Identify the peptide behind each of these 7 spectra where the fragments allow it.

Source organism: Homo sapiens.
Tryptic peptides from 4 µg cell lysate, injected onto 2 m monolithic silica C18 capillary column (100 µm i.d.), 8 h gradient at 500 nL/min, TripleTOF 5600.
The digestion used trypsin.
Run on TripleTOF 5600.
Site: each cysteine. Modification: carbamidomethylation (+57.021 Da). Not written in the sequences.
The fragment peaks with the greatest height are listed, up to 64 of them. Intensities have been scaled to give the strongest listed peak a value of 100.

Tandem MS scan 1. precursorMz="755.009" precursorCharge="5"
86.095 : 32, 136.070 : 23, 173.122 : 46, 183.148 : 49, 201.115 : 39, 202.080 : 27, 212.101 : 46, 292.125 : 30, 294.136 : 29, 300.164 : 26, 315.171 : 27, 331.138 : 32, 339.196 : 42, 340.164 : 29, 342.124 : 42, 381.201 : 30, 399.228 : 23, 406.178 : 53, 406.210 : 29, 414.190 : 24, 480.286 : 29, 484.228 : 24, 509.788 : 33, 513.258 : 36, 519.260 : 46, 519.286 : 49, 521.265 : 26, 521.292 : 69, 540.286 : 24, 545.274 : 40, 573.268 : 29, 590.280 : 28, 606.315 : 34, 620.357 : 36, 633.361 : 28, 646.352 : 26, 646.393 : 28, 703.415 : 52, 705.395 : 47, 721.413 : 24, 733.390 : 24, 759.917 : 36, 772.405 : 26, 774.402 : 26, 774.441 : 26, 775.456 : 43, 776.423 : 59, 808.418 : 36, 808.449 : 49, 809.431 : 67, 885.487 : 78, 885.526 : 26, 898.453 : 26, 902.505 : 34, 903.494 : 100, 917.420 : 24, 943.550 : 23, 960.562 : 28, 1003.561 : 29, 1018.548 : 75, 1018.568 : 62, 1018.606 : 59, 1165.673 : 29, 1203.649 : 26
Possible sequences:
1. NSFGLAPAAPLQVHAPLSPNQTVEISLPLSTVGSVMK 60%
2. something else 40%
Identified fragments: y9-H2O at 903.49 | y10 at 1018.57 | b4 at 406.18 | b5 at 519.26 | y6 at 620.36 | y8 at 808.42 | y10^2+ at 509.79 | immonium L/I at 86.10 | b3-H2O at 331.14 | b6-NH3 at 573.27 | b2 at 202.08

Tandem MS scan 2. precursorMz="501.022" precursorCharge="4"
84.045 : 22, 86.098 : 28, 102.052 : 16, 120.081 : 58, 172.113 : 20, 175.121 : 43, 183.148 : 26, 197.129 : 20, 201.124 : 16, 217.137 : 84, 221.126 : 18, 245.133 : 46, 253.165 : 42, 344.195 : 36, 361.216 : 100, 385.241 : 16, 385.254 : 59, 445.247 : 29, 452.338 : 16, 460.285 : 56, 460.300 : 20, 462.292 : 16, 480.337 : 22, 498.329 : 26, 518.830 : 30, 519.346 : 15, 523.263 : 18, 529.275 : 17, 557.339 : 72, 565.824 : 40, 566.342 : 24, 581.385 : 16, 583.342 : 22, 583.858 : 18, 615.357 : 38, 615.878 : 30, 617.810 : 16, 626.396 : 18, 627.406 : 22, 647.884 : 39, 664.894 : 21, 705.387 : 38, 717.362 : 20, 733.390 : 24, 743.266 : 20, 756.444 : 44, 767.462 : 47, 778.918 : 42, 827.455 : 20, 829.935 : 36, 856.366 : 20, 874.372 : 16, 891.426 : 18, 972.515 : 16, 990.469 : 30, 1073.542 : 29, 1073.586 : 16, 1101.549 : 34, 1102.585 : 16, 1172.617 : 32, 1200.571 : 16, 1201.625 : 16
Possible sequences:
1. MLVTFDEELRPLPVSVR 99%
Share of listed intensity explained: 46%; Bonds covered: 12 of 16; Order not shown by the fragments: M1-L2, P11-L12, S15-V16
Identified fragments: y3 at 361.22 | a2 at 217.14 | y5 at 557.34 | immonium F at 120.08 | y4 at 460.29 | y7 at 767.46 | b2 at 245.13 | y1 at 175.12 | y13^2+ at 778.92 | y11^2+ at 647.88 | y12^2+ at 705.39 | b3 at 344.20 | y9^2+ at 518.83 | b4 at 445.25 | immonium L/I at 86.10 | immonium E-H2O at 84.05 | internal PV at 197.13 | internal VT at 201.12 | y8^2+ at 462.29 | b10^2+ at 617.81

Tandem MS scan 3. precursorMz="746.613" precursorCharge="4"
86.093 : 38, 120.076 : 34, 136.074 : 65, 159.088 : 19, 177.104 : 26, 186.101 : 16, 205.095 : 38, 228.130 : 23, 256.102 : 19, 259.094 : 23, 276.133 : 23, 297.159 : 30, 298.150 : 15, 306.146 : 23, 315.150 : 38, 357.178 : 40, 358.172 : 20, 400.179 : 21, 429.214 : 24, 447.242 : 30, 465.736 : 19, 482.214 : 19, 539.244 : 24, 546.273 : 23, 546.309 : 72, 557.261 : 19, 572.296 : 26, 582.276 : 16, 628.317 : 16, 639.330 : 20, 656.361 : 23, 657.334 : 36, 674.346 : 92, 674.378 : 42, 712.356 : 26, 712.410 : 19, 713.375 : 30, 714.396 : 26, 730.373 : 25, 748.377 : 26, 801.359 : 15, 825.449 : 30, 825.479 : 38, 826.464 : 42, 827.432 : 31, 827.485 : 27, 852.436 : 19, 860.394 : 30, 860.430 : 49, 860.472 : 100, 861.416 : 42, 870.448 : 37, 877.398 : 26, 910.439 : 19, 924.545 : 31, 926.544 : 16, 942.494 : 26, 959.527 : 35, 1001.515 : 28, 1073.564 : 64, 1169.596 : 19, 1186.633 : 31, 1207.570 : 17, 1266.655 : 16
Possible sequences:
1. GFTPAQFQAALDEYEELNVWQVNASR 90%
Share of listed intensity explained: 34%; Bonds covered: 7 of 25; Order not shown by the fragments: G1-F2, P4-E16, N18-V19, V22-R26
Identified fragments: y6 at 674.35 | y5 at 546.31 | immonium Y at 136.07 | y9 at 1073.56 | y7 at 860.43 | internal ELN at 357.18 | b2 at 205.10 | y6-NH3 at 657.33 | y10 at 1186.63 | internal PAQ at 297.16 | b8-NH3 at 860.39 | a2 at 177.10 | y8-NH3 at 942.49 | y4-H2O at 429.21 | b3 at 306.15 | y10-NH3 at 1169.60

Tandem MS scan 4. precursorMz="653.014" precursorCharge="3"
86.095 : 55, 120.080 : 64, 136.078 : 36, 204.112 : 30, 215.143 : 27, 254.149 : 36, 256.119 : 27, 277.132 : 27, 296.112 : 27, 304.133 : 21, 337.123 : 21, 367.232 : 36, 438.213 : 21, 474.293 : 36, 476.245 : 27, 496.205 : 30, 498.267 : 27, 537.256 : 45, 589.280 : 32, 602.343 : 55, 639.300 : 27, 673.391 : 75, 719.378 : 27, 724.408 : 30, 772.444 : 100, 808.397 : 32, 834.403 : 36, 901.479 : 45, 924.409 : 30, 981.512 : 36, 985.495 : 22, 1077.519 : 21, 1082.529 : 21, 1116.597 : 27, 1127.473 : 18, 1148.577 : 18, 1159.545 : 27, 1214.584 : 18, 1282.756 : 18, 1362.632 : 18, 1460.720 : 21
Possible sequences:
1. GLLTIPMDNTEVAQWLR 90%
Share of listed intensity explained: 33%; Bonds covered: 6 of 16; Order not shown by the fragments: G1-P6, M7-D8, N9-T10, Q14-R17
Identified fragments: y6 at 772.44 | y5 at 673.39 | y4 at 602.34 | immonium L/I at 86.10 | y7 at 901.48 | b4-H2O at 367.23 | y9 at 1116.60 | y8-NH3 at 985.50 | y10-NH3 at 1214.58 | y11 at 1362.63

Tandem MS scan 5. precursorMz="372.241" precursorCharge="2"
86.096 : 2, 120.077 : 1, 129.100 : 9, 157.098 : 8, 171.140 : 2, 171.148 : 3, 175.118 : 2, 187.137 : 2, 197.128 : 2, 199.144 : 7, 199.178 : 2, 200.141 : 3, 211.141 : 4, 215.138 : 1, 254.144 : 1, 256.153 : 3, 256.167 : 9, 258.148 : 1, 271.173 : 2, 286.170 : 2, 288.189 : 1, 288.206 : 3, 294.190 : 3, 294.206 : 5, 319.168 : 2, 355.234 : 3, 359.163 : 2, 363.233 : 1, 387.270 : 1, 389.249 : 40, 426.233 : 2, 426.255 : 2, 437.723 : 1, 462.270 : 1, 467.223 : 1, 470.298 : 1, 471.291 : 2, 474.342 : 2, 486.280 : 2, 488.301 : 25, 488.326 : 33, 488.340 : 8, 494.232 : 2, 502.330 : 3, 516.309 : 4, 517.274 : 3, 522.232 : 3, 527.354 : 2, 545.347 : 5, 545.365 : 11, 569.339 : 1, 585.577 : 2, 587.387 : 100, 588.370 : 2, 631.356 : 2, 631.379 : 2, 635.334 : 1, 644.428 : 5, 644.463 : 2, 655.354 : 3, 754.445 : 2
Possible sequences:
1. GVVVTLR 95%
Share of listed intensity explained: 63%; Bonds covered: 5 of 6; Order not shown by the fragments: G1-V2
Identified fragments: y5 at 587.39 | y3 at 389.25 | y4 at 488.33 | a2 at 129.10 | b3 at 256.17 | b2 at 157.10 | internal VV at 199.14 | b4 at 355.23 | internal VV-CO at 171.15 | y2 at 288.21 | y2-NH3 at 271.17 | immonium L/I at 86.10 | y1 at 175.12 | y4-NH3 at 471.29 | internal TL-H2O at 197.13 | internal TL at 215.14 | p-H2O^2+ at 363.23

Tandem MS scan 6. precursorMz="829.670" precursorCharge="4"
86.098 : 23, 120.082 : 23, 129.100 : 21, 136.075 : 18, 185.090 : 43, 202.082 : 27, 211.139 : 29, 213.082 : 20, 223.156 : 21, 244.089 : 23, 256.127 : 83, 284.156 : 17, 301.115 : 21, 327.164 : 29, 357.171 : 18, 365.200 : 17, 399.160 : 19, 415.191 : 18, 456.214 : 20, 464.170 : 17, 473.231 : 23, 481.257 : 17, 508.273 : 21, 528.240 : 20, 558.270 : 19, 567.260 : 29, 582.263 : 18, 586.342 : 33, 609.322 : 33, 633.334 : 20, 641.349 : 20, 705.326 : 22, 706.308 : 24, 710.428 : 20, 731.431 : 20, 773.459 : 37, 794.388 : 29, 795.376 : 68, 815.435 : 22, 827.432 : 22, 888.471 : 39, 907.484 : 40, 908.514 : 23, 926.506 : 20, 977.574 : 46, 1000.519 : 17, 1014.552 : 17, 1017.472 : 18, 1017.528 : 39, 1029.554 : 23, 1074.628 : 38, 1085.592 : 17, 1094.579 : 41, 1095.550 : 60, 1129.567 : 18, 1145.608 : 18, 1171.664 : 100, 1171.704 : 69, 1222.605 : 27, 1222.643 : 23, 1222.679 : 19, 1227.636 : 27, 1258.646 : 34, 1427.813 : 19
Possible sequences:
1. (+42.01)-AAAANSGSSLPLFDCPTWAGKPPPGLHLDVVK 90%
Share of listed intensity explained: 33%; Bonds covered: 10 of 31; Order not shown by the fragments: A1-A2, N5-S6, G7-L10, P11-W18, A19-K21, P24-L26, H27-K32
Identified fragments: y11 at 1171.66 | b3 at 256.13 | y9 at 977.57 | b2 at 185.09 | y10 at 1074.63 | y11^2+ at 586.34 | b4 at 327.16 | b7-H2O at 567.26 | immonium F at 120.08 | y22^2+ at 1222.64 | immonium L/I at 86.10 | y22^3+ at 815.44 | y1-H2O at 129.10 | b6 at 528.24 | internal PGLHLD at 633.33 | y6 at 710.43 | y14 at 1427.81

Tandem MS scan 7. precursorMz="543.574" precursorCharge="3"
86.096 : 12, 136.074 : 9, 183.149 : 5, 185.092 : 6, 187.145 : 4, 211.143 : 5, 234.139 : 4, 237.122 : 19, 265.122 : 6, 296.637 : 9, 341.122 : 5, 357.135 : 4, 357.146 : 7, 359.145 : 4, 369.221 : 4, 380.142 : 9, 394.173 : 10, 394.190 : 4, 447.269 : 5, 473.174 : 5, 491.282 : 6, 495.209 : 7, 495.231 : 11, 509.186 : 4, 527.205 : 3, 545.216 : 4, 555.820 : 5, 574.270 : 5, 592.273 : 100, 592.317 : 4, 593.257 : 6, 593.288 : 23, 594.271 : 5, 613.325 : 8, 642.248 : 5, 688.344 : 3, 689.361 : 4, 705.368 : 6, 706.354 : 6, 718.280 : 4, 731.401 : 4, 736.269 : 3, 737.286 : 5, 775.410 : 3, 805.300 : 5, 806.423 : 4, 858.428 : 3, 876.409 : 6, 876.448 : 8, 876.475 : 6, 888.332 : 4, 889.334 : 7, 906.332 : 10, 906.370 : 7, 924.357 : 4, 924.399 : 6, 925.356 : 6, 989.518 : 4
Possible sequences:
1. TYDPSGDSTLPTCSK 99%
Share of listed intensity explained: 57%; Bonds covered: 8 of 14; Order not shown by the fragments: T1-Y2, P4-D7, C13-K15
Identified fragments: y5 at 592.27 | a2 at 237.12 | immonium L/I at 86.10 | y4 at 495.23 | b9-H2O at 906.33 | y3 at 394.17 | b3 at 380.14 | immonium Y at 136.07 | y5^2+ at 296.64 | b2 at 265.12 | y8-NH3 at 876.41 | y6 at 705.37 | internal PS at 185.09 | b8-H2O at 805.30 | internal LP at 211.14 | y5-H2O at 574.27 | internal LP-CO at 183.15 | b7-H2O at 718.28 | b9 at 924.36 | internal PSGDST at 545.22 | y7 at 806.42 | y6-NH3 at 688.34 | b7 at 736.27